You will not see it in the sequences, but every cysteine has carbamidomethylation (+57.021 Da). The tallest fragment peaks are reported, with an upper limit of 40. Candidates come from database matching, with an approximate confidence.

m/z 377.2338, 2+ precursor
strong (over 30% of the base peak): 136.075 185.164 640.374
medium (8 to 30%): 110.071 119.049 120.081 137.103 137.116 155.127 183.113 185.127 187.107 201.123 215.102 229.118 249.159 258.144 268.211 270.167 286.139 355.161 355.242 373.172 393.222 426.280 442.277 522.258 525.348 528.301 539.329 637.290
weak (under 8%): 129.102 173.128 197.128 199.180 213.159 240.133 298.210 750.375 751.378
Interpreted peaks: {"640.374": "y6", "155.127": "y1", "525.348": "y5", "201.123": "a2", "355.242": "y3", "426.280": "y4", "229.118": "b2", "137.116": "y1-H2O", "268.211": "y2", "373.172": "int. DVAS", "286.139": "int. DVA", "258.144": "int. VAS", "240.133": "int. VAS-H2O"}
Best candidate: IDVASIK[+8.0142] (very strong, 99%)
Modifications: a heavy SILAC label on K7
Formula: C27[13C]6H60N6[15N]2O11
Share of listed intensity explained: 35%
Bond coverage: 6 of 6
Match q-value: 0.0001
Protein match: KRR1 small subunit processome component homolog (KRR1, Q13601)
Position in protein: 341-347
Organism: Homo sapiens
Measured neutral mass: 752.453 Da
Residues the ladder does not order: none

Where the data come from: Organism: Homo sapiens. The sample: strain: HEK293T; material: nuclear extract pull-down; extract: mononucleosome pull-down, in-gel digest; bait: H2AK119ub1 mononucleosome and unmodified H2A mononucleosome mixed. The sample was digested using trypsin. Instrument used: Q Exactive. Fragmentation used: HCD.